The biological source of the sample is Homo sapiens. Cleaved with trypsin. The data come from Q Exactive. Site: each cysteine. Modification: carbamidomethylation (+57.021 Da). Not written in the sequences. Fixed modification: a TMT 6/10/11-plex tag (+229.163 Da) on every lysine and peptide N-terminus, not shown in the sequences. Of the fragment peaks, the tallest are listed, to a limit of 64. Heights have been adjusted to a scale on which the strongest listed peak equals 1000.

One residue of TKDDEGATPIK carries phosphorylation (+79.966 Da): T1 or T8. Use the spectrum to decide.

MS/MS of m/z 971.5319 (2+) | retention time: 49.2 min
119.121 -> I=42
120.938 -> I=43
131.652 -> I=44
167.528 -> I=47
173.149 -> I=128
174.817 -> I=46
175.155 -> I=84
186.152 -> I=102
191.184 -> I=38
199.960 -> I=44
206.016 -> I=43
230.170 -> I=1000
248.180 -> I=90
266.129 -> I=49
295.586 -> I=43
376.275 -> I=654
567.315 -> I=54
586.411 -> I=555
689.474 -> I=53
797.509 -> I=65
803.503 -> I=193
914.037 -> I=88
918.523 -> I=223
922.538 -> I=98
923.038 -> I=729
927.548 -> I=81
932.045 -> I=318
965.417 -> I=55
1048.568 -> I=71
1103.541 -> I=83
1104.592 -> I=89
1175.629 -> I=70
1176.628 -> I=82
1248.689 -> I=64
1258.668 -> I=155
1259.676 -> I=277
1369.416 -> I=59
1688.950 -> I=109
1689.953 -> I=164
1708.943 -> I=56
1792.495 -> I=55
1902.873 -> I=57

T8 bears the modification, and the peptide is TKDDEGAT[+79.9663]PIK. Localization to T8 is in line with b3 at 803.503, b4 at 918.523 and b6 at 1104.592; localization to T1 is not.

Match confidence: firm
Matched peaks: 230.170 = cleaved tag, 376.275 = y1, 586.411 = y3, 918.523 = b4, 803.503 = b3, 1258.668 = b8-H3PO4, 922.538 = precursor-H3PO4²⁺, 1104.592 = b6, 1176.628 = b7 iso1, 1175.629 = b7, 797.509 = y6-H3PO4